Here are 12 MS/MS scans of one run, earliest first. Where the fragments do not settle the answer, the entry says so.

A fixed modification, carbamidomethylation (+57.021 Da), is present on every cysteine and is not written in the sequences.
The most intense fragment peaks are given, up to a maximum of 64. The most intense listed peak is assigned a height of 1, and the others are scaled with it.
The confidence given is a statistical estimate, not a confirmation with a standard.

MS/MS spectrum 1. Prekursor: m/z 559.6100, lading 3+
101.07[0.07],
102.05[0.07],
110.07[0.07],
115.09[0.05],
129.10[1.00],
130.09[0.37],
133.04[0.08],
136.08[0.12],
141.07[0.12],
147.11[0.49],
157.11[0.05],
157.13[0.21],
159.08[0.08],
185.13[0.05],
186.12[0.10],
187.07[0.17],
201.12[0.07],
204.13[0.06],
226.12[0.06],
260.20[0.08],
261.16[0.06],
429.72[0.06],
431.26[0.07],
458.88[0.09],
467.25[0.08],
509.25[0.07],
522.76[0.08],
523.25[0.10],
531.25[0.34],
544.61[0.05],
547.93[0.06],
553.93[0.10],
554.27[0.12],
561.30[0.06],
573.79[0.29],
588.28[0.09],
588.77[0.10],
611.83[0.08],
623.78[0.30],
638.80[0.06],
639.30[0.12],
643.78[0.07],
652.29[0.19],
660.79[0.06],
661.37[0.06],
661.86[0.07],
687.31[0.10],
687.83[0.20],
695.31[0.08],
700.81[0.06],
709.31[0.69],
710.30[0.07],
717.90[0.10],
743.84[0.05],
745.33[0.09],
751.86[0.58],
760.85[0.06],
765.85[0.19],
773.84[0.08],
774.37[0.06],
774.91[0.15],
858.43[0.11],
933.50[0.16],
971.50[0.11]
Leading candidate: RSATDLCGRNDGNLK, highly likely, 90%
Theoretical neutral mass: 1675.8060 Da; Backbone bonds with an ion: 7 of 14; Species: Homo sapiens
Matched peaks: 129.10 = y1-H2O, 130.09 = y1-NH3, 133.04 = Imm-C(cam), 141.07 = SA-H2O internal, 147.11 = y1, 159.08 = SA internal, 260.20 = y2, 431.26 = y4, 509.25 = b9(2+), 531.25 = b5, 553.93 = p-NH3(3+), 554.27 = p-NH3(3+)+i, 573.79 = y10(2+), 623.78 = b11(2+), 643.78 = b12-NH3(2+), 652.29 = b12(2+), 700.81 = b13-NH3(2+), 709.31 = b13(2+), 751.86 = y14-H2O(2+), 760.85 = y14(2+), 765.85 = b14(2+)

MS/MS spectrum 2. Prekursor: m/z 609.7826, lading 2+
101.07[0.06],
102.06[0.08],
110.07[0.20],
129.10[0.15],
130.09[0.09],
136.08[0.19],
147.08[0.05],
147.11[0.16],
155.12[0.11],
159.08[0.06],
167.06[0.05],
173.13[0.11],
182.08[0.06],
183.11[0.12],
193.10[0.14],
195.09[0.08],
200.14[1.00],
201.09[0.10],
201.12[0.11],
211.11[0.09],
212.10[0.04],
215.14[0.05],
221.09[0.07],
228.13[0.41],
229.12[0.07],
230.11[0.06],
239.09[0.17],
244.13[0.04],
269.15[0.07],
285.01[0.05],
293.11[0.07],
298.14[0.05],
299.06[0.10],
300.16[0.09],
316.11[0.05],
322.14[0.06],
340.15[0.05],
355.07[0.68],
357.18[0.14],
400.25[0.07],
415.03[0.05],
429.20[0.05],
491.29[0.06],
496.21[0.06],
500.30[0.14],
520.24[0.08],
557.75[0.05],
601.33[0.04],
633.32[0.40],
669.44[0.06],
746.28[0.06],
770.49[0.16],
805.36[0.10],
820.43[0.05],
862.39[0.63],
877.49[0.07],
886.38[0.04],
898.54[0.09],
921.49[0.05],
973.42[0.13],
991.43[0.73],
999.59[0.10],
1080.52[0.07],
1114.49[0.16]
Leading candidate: QVEKNDDDQK, highly likely, 85%; alternatively QVEKNDDQDK, less likely, 5%
The order of two neighbouring residues is in doubt.
Theoretical neutral mass: 1217.5524 Da; Backbone bonds with an ion: 3 of 9; Species: Homo sapiens
Matched peaks, assuming the first: 101.07 = a1, 102.06 = Imm-E, 129.10 = y1-H2O, 130.09 = y1-NH3, 147.11 = y1, 200.14 = a2, 201.12 = VE-CO internal, 211.11 = b2-NH3, 228.13 = b2, 229.12 = VE internal, 340.15 = b3-NH3, 357.18 = b3, 862.39 = y7, 973.42 = y8-H2O, 991.43 = y8

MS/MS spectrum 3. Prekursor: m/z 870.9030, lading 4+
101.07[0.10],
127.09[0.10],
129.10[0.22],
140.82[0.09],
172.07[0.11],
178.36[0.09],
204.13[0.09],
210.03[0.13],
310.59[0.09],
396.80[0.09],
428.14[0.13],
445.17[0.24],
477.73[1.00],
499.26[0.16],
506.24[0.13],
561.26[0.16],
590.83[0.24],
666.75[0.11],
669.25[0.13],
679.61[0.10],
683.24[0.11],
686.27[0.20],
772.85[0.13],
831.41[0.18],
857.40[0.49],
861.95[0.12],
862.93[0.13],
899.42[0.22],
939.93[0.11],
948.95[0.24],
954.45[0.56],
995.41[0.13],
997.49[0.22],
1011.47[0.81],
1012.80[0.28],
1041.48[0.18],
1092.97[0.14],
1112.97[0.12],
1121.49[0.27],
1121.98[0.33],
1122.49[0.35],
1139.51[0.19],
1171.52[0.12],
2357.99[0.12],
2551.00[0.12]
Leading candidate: no reliable match

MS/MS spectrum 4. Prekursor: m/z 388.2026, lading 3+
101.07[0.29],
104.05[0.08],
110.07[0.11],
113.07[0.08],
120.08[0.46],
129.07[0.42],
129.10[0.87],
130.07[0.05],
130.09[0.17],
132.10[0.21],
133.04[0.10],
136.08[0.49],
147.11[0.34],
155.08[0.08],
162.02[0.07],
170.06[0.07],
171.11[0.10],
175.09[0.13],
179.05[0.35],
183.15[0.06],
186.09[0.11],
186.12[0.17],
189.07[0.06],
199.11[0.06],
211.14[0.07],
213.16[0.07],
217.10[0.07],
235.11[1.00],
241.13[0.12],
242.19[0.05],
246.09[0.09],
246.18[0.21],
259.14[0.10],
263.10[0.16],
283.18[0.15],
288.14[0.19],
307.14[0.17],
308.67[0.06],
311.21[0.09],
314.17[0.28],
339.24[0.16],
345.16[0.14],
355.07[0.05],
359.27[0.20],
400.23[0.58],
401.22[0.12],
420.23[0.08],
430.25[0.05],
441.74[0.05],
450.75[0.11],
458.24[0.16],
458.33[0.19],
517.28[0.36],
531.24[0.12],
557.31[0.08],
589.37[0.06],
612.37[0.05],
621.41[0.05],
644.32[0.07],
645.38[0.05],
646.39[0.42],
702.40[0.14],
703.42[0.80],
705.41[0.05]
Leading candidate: KMLDITPGCK, about even, 45%
Matched peaks: 104.05 = Imm-M, 129.10 = y1-H2O, 130.09 = y1-NH3, 133.04 = Imm-C(cam), 147.11 = y1, 307.14 = y2, 400.23 = b7(2+), 420.23 = b8-NH3(2+), 702.40 = b6

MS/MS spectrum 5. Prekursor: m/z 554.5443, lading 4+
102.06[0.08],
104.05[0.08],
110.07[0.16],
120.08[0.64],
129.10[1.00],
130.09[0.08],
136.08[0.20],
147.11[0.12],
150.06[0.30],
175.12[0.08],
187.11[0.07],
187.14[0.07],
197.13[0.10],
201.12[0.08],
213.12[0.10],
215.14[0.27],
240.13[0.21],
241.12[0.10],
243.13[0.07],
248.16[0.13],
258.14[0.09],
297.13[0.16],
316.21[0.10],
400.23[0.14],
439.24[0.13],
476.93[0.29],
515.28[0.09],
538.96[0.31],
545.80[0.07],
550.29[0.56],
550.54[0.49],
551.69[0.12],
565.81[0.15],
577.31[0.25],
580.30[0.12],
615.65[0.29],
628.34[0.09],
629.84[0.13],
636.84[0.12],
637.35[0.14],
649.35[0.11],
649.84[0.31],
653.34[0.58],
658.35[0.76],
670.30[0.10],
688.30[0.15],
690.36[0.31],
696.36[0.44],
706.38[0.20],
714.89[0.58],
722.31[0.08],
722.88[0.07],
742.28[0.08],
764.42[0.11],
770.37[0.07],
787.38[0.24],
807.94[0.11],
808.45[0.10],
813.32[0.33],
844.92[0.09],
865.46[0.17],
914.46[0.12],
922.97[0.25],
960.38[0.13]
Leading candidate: KEIDDSVLGQTGPYRRPQR, almost certain, 99%
Theoretical neutral mass: 2214.1505 Da; Backbone bonds with an ion: 13 of 18; Species: Homo sapiens
Matched peaks: 102.06 = Imm-E, 136.08 = Imm-Y, 175.12 = y1, 187.11 = SV internal, 215.14 = EI-CO internal, 240.13 = b2-H2O, 241.12 = b2-NH3, 243.13 = EI internal, 258.14 = b2, 400.23 = y3, 439.24 = y11(3+), 476.93 = y12(3+), 515.28 = y8(2+), 538.96 = y14(3+), 550.29 = p-NH3(4+), 550.54 = p-NH3(4+)+i, 565.81 = y9(2+), 577.31 = y15(3+), 615.65 = y16(3+), 629.84 = y10(2+), 649.35 = y11-H2O(2+), 649.84 = y11-NH3(2+), 653.34 = y17(3+), 658.35 = y11(2+), 670.30 = b6-H2O, 696.36 = y18(3+), 706.38 = y12-NH3(2+), 714.89 = y12(2+), 764.42 = y13(2+), 787.38 = b7, 807.94 = y14(2+), 865.46 = y15(2+), 914.46 = y16-NH3(2+), 922.97 = y16(2+)

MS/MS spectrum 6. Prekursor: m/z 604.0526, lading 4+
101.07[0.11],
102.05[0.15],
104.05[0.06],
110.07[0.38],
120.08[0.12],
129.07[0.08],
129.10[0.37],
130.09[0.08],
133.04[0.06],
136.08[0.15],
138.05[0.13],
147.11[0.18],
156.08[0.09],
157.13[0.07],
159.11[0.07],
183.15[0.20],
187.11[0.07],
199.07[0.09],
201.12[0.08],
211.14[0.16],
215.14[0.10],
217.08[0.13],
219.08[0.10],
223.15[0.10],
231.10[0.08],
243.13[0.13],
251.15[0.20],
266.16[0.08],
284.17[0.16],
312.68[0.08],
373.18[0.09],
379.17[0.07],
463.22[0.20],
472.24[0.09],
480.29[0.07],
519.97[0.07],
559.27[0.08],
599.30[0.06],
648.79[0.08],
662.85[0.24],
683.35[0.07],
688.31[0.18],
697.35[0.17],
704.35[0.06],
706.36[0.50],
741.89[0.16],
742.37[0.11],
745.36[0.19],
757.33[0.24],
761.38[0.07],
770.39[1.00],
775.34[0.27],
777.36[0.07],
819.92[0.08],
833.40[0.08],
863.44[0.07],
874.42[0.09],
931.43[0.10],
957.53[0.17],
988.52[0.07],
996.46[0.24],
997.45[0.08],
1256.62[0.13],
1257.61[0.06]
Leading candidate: KEDVSESVGASGQRPVFCPVHK, almost certain, 99%
Theoretical neutral mass: 2412.1856 Da; Backbone bonds with an ion: 12 of 21; Species: Homo sapiens
Matched peaks: 101.07 = Imm-Q, 102.05 = Imm-E, 110.07 = Imm-H, 120.08 = Imm-F, 129.07 = GA internal, 129.10 = y1-H2O, 130.09 = y1-NH3, 133.04 = Imm-C(cam), 147.11 = y1, 159.11 = VS-CO internal, 187.11 = VS internal, 199.07 = SE-H2O internal, 217.08 = SE internal, 266.16 = y2-H2O, 284.17 = y2, 373.18 = b3, 379.17 = b7-H2O(2+), 472.24 = b4, 480.29 = y4, 559.27 = b5, 662.85 = y11(2+), 688.31 = b6, 706.36 = y12(2+), 741.89 = y13(2+), 757.33 = b7-H2O, 761.38 = y14-H2O(2+), 770.39 = y14(2+), 775.34 = b7, 819.92 = y15(2+), 863.44 = y16(2+), 874.42 = b8, 931.43 = b9

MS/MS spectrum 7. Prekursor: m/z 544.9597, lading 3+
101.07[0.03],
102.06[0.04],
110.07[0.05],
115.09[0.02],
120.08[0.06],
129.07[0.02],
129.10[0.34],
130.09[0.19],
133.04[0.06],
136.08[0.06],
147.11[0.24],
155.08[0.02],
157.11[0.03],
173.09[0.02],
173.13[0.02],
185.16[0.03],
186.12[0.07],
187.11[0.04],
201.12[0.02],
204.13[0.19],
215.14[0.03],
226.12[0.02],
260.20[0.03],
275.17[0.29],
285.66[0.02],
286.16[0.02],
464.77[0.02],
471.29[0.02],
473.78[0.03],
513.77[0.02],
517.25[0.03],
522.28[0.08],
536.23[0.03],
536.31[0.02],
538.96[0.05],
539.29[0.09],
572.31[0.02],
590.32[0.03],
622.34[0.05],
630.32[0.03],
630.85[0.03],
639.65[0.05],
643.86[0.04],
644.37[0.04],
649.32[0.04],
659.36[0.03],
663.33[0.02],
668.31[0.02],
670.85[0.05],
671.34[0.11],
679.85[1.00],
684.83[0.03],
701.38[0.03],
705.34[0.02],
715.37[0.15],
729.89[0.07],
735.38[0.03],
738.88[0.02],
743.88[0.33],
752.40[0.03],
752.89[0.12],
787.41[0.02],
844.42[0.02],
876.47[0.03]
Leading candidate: RGALSSSLRDLSDAGK, almost certain, 99%
Theoretical neutral mass: 1631.8591 Da; Backbone bonds with an ion: 8 of 15; Species: Homo sapiens
Matched peaks: 101.07 = GA-CO internal, 129.07 = GA internal, 129.10 = y1-H2O, 130.09 = y1-NH3, 147.11 = y1, 173.13 = LS-CO internal, 186.12 = y2-H2O, 187.11 = y2-NH3, 201.12 = LS internal, 204.13 = y2, 275.17 = y3, 464.77 = b9(2+), 513.77 = b10-NH3(2+), 522.28 = b10(2+), 538.96 = p-H2O(3+), 539.29 = p-NH3(3+), 572.31 = b6, 590.32 = y6, 622.34 = b12(2+), 670.85 = b13-H2O(2+), 671.34 = b13-NH3(2+), 679.85 = b13(2+), 701.38 = y14-H2O(2+), 705.34 = y7, 715.37 = b14(2+), 729.89 = y15-H2O(2+), 738.88 = y15(2+), 743.88 = b15(2+), 844.42 = y8-NH3

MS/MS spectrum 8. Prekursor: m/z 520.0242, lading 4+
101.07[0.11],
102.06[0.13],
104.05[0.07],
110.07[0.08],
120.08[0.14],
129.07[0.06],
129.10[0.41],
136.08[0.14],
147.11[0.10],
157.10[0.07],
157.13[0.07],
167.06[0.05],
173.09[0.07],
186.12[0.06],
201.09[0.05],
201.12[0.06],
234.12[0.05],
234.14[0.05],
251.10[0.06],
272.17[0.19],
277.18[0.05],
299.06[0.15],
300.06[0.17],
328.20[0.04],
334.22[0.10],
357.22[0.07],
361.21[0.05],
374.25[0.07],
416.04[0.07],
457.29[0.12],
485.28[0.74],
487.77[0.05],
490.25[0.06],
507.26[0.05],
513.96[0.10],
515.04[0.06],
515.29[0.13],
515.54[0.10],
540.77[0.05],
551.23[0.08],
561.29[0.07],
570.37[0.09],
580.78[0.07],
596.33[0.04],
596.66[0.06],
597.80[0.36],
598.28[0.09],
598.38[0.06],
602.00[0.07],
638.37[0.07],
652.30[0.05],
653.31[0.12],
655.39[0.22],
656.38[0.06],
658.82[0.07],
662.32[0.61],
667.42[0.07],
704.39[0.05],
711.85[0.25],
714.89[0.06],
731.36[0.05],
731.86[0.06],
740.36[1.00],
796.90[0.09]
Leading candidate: no peptide assigned

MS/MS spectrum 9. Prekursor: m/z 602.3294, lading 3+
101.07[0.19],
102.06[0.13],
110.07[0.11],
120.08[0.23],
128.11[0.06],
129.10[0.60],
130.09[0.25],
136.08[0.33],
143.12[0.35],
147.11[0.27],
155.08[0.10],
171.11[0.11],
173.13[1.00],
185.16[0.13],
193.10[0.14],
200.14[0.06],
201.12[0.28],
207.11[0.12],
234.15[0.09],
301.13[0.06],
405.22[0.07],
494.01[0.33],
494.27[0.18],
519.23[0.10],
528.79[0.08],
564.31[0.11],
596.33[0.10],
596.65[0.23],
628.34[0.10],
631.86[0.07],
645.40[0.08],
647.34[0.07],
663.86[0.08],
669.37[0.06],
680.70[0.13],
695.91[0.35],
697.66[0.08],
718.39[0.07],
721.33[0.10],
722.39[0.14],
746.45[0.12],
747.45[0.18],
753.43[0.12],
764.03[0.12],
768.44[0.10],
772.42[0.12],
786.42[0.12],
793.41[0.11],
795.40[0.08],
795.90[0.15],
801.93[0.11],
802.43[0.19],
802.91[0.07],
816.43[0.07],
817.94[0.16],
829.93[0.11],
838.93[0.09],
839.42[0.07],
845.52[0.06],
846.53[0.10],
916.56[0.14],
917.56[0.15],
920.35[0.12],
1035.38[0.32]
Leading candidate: NRVLEGVIDRYQQSK, more likely than not, 75%
Matched peaks: 101.07 = Imm-Q, 102.06 = Imm-E, 129.10 = y1-H2O, 130.09 = y1-NH3, 136.08 = Imm-Y, 147.11 = y1, 234.15 = y2, 405.22 = y6(2+), 564.31 = y14(3+), 596.33 = p-H2O(3+), 596.65 = p-NH3(3+), 669.37 = b6, 718.39 = y12(2+), 722.39 = b12(2+), 768.44 = b7, 786.42 = b13(2+), 829.93 = b14(2+)

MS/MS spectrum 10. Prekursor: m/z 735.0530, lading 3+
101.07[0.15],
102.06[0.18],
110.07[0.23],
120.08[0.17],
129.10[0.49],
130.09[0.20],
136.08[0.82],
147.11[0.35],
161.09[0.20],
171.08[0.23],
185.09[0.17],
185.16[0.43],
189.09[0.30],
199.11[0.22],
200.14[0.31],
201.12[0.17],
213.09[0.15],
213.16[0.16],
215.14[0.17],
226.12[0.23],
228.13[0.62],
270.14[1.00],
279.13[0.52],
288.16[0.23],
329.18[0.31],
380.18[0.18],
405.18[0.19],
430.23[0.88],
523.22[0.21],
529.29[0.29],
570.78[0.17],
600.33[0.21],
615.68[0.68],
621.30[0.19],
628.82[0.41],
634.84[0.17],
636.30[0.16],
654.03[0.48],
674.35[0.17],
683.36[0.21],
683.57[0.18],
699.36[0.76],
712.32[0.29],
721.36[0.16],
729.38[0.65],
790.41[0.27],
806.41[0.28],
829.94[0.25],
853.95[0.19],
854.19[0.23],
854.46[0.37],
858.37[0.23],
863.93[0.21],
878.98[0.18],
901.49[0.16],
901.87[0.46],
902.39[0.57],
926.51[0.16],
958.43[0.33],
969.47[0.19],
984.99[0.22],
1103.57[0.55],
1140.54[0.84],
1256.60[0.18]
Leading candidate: unknown

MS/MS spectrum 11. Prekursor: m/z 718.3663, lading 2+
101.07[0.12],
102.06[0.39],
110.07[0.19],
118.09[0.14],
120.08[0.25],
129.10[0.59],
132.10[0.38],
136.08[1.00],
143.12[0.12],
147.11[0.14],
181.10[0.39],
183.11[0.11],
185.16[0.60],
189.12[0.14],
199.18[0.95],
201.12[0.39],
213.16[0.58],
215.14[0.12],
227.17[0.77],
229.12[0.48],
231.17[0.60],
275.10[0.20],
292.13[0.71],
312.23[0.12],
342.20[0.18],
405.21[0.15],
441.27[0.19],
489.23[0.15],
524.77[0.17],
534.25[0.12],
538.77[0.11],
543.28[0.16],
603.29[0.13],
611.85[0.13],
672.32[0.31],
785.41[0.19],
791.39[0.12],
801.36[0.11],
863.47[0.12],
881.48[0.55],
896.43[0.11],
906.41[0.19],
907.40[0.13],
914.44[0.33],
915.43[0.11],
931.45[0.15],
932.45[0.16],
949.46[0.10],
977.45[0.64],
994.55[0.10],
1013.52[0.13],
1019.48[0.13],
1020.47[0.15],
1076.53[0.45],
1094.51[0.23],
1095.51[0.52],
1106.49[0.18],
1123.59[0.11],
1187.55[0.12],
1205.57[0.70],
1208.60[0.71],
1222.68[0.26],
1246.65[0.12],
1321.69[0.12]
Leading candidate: no reliable match

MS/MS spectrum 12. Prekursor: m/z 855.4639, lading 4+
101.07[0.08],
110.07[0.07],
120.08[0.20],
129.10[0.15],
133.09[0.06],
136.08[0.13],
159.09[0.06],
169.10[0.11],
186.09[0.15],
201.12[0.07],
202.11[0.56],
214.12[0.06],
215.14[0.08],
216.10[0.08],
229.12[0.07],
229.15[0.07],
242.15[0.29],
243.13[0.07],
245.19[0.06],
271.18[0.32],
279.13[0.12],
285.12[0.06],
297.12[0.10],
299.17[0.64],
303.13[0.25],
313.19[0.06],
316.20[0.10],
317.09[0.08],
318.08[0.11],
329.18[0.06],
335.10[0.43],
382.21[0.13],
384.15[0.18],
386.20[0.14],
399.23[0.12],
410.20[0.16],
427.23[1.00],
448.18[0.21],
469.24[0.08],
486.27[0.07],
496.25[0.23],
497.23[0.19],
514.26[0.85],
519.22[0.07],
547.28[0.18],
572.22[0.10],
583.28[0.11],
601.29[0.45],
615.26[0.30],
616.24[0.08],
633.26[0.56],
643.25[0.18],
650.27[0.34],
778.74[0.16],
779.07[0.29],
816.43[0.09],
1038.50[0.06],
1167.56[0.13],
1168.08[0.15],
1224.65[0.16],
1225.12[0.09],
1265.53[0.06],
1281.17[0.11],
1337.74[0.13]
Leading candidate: no confident match

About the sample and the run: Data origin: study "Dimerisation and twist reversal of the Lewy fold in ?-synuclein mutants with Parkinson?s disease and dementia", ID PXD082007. Sample from Homo sapiens. Experimental condition: material: brain; extract: sarkosyl-insoluble fraction; method: label-free LC-MS/MS, Q Exactive Plus. Proteins were proteolysed with trypsin. Ions fragmented via HCD.